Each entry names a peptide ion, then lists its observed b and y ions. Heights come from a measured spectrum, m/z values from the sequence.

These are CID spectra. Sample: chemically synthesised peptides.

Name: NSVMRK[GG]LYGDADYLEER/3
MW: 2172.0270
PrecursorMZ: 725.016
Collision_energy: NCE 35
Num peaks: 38
301.151 20 b3+
304.162 16 y2+
415.719 7 b6++
432.191 5 b4+
433.204 19 y3+
448.211 1 y7++
472.261 15 b7++
505.725 1 y8++
534.236 2 y9++
546.288 38 y4+
553.792 44 b8++
582.303 15 b9++
588.292 11 b5+
615.767 19 y10++
639.817 17 b10++
672.309 5 y11++
675.335 31 b11++
709.352 45 y5+
732.849 7 b12++
793.378 5 y12++
814.380 12 b13++
824.378 54 y6+
830.430 9 b6+
870.922 6 b14++
871.429 37 y13++
895.416 39 y7+
935.444 22 b15++
936.949 42 y14++
943.514 27 b7+
986.483 42 y15++
999.965 2 b16++
1010.443 27 y8+
1029.999 6 y16++
1067.464 100 y9+
1106.578 6 b8+
1163.599 1 b9+
1230.527 44 y10+
1343.611 1 y11+

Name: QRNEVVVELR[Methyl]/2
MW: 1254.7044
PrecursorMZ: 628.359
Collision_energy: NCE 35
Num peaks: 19
189.135 6 y1+
285.167 7 b2+
302.219 100 y2+
363.698 1 b6++
364.737 2 y6++
399.210 2 b3+
413.233 1 b7++
431.261 3 y3+
477.754 2 b8++
528.253 14 b4+
530.330 8 y4+
564.330 5 y9++
726.389 7 b6+
728.466 19 y6+
825.458 7 b7+
857.509 5 y7+
954.500 80 b8+
971.552 17 y8+
1067.584 14 b9+

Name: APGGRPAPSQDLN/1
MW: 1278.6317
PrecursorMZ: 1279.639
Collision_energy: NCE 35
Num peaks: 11
439.241 5 b5+
607.331 2 b7+
673.315 3 y6+
791.416 2 b9+
841.405 4 y8+
919.474 3 b10+
997.506 2 y9+
1034.501 94 b11+
1054.528 9 y10+
1111.549 100 y11+
1147.585 14 b12+

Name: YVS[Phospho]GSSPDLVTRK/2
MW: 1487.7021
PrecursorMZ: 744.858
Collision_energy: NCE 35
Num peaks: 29
263.139 22 b2+
303.214 16 y2+
366.224 3 y6++
404.262 43 y3+
414.751 8 y7++
430.137 38 b3+
458.267 61 y8++
487.159 13 b4+
501.783 6 y9++
503.330 27 y4+
530.293 28 y10++
574.191 26 b5+
613.792 52 y11++
616.414 100 y5+
661.223 12 b6+
663.327 9 y12++
671.806 8 b12++
731.441 6 y6+
758.276 8 b7+
828.494 58 y7+
873.303 32 b8+
915.526 32 y8+
986.387 3 b9+
1002.558 13 y9+
1059.579 49 y10+
1085.455 2 b10+
1186.503 8 b11+
1226.578 2 y11+
1342.604 4 b12+

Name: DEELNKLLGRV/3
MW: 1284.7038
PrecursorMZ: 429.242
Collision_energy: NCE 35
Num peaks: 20
222.650 9 y4++
245.077 29 b2+
279.192 6 y5++
331.209 73 y3+
343.240 3 y6++
365.174 12 b6++
374.119 9 b3+
400.261 13 y7++
421.716 18 b7++
444.293 82 y4+
456.803 30 y8++
478.258 25 b8++
487.203 4 b4+
521.324 100 y9++
557.377 12 y5+
584.820 2 b10++
585.846 3 y10++
601.246 4 b5+
729.341 17 b6+
842.425 13 b7+

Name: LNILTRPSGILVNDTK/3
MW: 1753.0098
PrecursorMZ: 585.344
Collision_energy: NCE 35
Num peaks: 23
228.134 18 b2+
248.160 3 y2+
341.218 12 b3+
345.195 2 y6++
356.229 2 b6++
454.302 5 b4+
477.230 3 y4+
522.290 4 y10++
533.324 4 b10++
555.350 2 b5+
576.299 12 y5+
600.341 10 y11++
639.401 1 b12++
650.865 37 y12++
689.383 6 y6+
707.407 100 y13++
711.451 3 b6+
753.936 5 b14++
763.949 57 y14++
804.459 1 b15++
820.970 15 y15++
1043.573 3 y10+
1065.641 1 b10+

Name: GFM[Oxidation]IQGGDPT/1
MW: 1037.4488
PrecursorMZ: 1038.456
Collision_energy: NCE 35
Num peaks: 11
352.133 6 b3+
389.167 1 y4+
465.217 7 b4+
574.247 9 y6+
593.275 17 b5+
650.297 8 b6+
687.331 3 y7+
707.318 7 b7+
822.345 100 b8+
834.366 4 y8+
919.398 14 b9+

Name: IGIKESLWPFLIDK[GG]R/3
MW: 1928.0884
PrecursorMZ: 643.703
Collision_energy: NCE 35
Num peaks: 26
323.188 2 y4++
379.730 5 y5++
417.257 70 y2+
453.264 1 y6++
464.269 12 b8++
501.790 100 y7++
512.795 25 b9++
532.284 30 y3+
541.334 1 b5+
586.329 31 b10++
594.830 9 y8++
628.366 12 b6+
699.413 8 b12++
741.451 19 b7+
756.927 29 b13++
758.452 42 y5+
759.409 14 y11++
823.457 2 y12++
877.996 3 b14++
879.999 2 y13++
905.520 14 y6+
908.509 3 y14++
927.530 70 b8+
1002.573 19 y7+
1171.651 5 b10+
1284.735 1 b11+

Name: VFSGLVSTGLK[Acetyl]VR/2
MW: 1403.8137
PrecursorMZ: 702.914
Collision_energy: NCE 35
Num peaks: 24
247.144 3 b2+
274.187 11 y2+
334.176 2 b3+
391.198 1 b4+
444.293 28 y3+
504.282 27 b5+
557.377 13 y4+
579.846 15 y11++
603.350 51 b6+
614.398 79 y5+
615.858 5 b12++
653.380 4 y12++
690.382 8 b7+
715.446 31 y6+
791.430 11 b8+
802.478 100 y7+
848.451 5 b9+
901.547 62 y8+
961.535 16 b10+
1014.631 6 y9+
1071.652 7 y10+
1131.641 16 b11+
1158.684 15 y11+
1230.709 16 b12+

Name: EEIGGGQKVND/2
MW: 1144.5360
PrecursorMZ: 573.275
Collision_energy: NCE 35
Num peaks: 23
248.088 51 y2+
259.092 22 b2+
330.669 9 y6++
347.156 10 y3+
372.177 12 b3+
387.691 3 y8++
429.198 6 b4+
444.233 56 y9++
449.735 10 b9++
475.251 29 y4+
486.219 4 b5+
506.757 40 b10++
508.754 2 y10++
543.241 3 b6+
603.310 7 y5+
660.331 20 y6+
671.299 9 b7+
717.353 36 y7+
774.374 100 y8+
799.394 14 b8+
887.458 38 y9+
898.463 79 b9+
1012.506 1 b10+

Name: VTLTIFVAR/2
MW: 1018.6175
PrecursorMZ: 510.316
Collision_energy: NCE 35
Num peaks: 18
175.119 4 y1+
201.123 11 b2+
246.156 8 y2+
303.192 1 y5++
314.207 1 b3+
345.224 8 y3+
410.258 11 y7++
415.255 12 b4+
460.782 4 y8++
492.293 100 y4+
528.339 18 b5+
605.377 19 y5+
675.408 4 b6+
706.425 26 y6+
774.476 3 b7+
819.509 42 y7+
845.513 3 b8+
920.556 3 y8+

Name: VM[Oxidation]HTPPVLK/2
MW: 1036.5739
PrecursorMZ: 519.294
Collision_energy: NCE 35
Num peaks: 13
247.111 19 b2+
260.197 6 y2+
384.170 12 b3+
396.242 100 y7++
446.241 4 b8++
456.318 4 y4+
469.760 44 y8++
485.218 33 b4+
553.371 65 y5+
654.419 37 y6+
778.392 10 b7+
791.477 73 y7+
891.476 15 b8+

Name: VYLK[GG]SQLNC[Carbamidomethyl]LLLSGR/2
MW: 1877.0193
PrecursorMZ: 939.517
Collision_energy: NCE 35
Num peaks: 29
319.172 24 y3+
376.223 3 b3+
432.257 34 y4+
545.341 25 y5+
618.361 21 b4+
658.425 14 y6+
667.350 1 b10++
705.393 8 b5+
751.909 31 y12++
780.434 1 b12++
808.451 56 y13++
818.455 25 y7+
823.950 1 b13++
833.452 10 b6+
889.983 10 y14++
932.498 23 y8+
946.536 4 b7+
1045.582 33 y9+
1060.579 8 b8+
1173.641 27 y10+
1220.609 4 b9+
1260.673 100 y11+
1333.693 11 b10+
1446.777 24 b11+
1502.811 8 y12+
1559.861 27 b12+
1615.895 2 y13+
1646.893 9 b13+
1703.915 2 b14+